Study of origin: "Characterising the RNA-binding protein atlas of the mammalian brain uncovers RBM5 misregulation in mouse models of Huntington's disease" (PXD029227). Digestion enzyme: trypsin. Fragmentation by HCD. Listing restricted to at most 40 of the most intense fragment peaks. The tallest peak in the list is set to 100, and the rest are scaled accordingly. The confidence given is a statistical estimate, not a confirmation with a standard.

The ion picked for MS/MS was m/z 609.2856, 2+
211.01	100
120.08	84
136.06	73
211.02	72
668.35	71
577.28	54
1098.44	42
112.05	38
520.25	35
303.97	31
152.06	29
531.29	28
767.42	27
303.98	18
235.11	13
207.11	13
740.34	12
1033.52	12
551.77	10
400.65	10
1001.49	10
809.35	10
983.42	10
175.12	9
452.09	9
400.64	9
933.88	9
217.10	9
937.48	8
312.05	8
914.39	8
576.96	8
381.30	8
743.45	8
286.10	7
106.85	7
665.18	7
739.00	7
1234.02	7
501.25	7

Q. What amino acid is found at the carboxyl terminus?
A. Arginine [R].

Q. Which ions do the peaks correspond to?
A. y1 +R = 175.12; y4 +ELN = 531.29; y5 +H = 668.35; y6 +V = 767.42; y8 +SM(ox) = 1001.49; y8^2 = 501.25; y9^2 +T = 551.77; b3-H2O = 286.10; prec-CH4SO^2 = 577.28

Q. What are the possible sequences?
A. DTSM(ox)VHELNR (99%)

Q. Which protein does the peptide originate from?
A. Protein transport protein Sec61 subunit alpha isoform 2 (Sec61a2, Q9JLR1), residues 406 to 415.